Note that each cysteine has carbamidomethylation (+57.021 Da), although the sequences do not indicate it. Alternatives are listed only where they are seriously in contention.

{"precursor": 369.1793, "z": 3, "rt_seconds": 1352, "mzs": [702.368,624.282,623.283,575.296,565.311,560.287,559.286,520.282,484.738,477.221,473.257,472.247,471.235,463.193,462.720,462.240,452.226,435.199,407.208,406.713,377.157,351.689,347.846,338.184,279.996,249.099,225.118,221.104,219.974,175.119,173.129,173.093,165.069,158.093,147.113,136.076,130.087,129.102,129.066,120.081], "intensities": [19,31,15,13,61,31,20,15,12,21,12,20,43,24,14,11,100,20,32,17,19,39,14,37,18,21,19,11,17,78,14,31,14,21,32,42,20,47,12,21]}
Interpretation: M[+15.9949]QQHINYR (almost certain, 99%)
Mods: oxidation on M1
Elemental formula: C46H72N16O14S
Monoisotopic mass: 1104.5135 Da
Precursor mass error: +2.4 ppm
Share of listed intensity explained: 50%
Backbone bonds with an ion: 5 of 7
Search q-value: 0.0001
Protein's organism: Bombyx mori
Residues whose order the peaks leave open: M1-Q3
Annotated peaks:
452.226 → y3
175.119 → y1
565.311 → y4
471.235 → y7-NH3^2+
136.076 → Imm-Y
351.689 → y5^2+
338.184 → y2
407.208 → y6-NH3^2+
477.221 → b4-CH4SO
158.093 → y1-NH3
435.199 → y3-NH3
702.368 → y5
347.846 → precursor-CH4SO^3+

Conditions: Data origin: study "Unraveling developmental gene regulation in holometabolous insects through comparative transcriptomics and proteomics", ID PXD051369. Taxonomy: Bombyx mori. Sample conditions: material: whole animal; time: pupa, day 3 post-pupation; stage: pupa. Cleavage enzyme: trypsin. Instrument used: Orbitrap Exploris 480. Fragmentation used: HCD.